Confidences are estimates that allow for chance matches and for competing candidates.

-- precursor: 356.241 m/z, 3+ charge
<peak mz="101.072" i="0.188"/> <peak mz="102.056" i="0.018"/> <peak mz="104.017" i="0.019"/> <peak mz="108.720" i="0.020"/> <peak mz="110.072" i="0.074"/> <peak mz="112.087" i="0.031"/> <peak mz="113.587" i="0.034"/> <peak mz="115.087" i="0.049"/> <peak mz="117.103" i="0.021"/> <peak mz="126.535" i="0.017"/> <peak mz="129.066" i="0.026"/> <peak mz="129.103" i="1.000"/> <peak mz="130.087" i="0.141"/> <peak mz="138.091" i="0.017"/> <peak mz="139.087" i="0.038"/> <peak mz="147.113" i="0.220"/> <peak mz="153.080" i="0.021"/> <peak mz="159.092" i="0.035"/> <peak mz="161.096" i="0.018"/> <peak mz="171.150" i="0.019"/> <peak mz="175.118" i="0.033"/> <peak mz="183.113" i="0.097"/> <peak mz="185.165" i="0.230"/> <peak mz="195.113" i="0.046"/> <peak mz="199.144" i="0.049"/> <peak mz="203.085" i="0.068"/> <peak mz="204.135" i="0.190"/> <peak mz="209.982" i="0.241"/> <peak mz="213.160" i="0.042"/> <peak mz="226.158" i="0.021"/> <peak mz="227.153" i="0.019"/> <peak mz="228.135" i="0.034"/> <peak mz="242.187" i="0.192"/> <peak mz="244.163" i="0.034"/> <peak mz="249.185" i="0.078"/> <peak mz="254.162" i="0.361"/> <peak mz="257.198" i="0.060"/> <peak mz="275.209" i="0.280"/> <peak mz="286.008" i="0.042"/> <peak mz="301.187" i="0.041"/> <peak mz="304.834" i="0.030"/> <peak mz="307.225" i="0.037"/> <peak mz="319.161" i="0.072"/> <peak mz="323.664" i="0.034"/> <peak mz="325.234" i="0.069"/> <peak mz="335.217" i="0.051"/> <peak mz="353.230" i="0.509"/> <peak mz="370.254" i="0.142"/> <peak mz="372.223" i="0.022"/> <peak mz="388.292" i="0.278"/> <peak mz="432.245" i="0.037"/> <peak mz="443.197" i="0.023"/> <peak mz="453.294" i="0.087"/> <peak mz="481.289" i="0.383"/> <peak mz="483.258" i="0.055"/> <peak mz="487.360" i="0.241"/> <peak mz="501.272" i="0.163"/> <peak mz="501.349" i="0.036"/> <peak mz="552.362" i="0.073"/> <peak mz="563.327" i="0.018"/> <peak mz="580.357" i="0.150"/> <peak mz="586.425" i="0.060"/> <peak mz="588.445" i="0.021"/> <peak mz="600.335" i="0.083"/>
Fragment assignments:
y1-H2O+: 129.103
b3+: 353.230
b4+: 481.289
b2+: 254.162
y2+: 275.209
y3+: 388.292
y4+: 487.360
int. VL-CO: 185.165
y1+: 147.113
int. LK: 242.187
immonium Q: 101.072
b5+: 580.357
y1-NH3+: 130.087
a4+: 453.294
a5+: 552.362
a3+: 325.234
y5+: 586.425
y2-H2O+: 257.198
b3-H2O+: 335.217
int. VV: 199.144
int. VL: 213.160
int. VQ: 228.135
immonium R-NH3: 112.087
int. VV-CO: 171.150
b5-NH3+: 563.327
Best candidate: RPVQVVLKK, confident, 99%
Modifications: none
Formula: C49H91N15O11
Matched intensity: 70%
Backbone bonds with an ion: 7 of 8
From protein: Surfactin synthase subunit 3 (srfAC, Q08787)
Protein positions: 77-85
Organism: Bacillus subtilis
Precursor neutral mass: 1065.701 Da
Residues the ladder does not order: R1-P2

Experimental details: The origin of the sample is Bacillus subtilis subsp. subtilis str. 168. Sample details: strain: 168. Enzyme used for proteolysis: trypsin. Spectra from Q Exactive.